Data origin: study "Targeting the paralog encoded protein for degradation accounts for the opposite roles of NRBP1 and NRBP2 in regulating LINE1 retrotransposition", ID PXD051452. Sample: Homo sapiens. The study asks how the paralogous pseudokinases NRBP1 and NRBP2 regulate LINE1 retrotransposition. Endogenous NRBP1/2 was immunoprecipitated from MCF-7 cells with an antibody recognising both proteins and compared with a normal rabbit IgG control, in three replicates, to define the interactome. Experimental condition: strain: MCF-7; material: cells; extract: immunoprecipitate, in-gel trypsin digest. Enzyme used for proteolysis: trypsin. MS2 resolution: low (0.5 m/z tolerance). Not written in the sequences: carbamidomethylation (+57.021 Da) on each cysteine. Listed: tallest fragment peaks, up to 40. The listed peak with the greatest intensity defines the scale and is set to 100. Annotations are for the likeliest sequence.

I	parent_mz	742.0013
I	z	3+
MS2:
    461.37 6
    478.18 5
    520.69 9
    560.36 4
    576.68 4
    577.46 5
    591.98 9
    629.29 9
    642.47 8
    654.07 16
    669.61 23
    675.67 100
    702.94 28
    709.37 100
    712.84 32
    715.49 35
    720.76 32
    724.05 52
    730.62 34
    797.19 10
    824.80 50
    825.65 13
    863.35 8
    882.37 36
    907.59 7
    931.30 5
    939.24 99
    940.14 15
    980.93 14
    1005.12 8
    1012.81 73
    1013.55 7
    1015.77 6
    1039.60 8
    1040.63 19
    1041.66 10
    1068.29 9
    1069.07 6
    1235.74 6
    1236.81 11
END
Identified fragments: 461.37 -> y(4), 560.36 -> y(5) +V, 1040.63 -> y(9), 520.69 -> y(9)++, 629.29 -> y(11)++ +DT, 824.80 -> y(14)++ +EDM[Oxidation], 939.24 -> y(16)++ +ND, 1012.81 -> y(17)++ +M[Oxidation], 675.67 -> y(17)+++, 709.37 -> y(18)+++ +T, 577.46 -> b(5), 724.05 -> b(12)++, 797.19 -> b(13)++ +F, 1039.60 -> b(18)++, 882.37 -> b(15)++ or y(15)++, 1041.66 -> y(9) iso1
Candidate sequences:
  VTM[Oxidation]NDEDM[Oxidation]DTYVFAVGTRK [confident]
Chemical formula: C93H146N24O35S2 | Precursor error: -0.1 ppm | Intensity explained: 63% | Cleavages seen: 11 of 18 | Protein's organism: Homo sapiens | Measured neutral mass: 2222.982 Da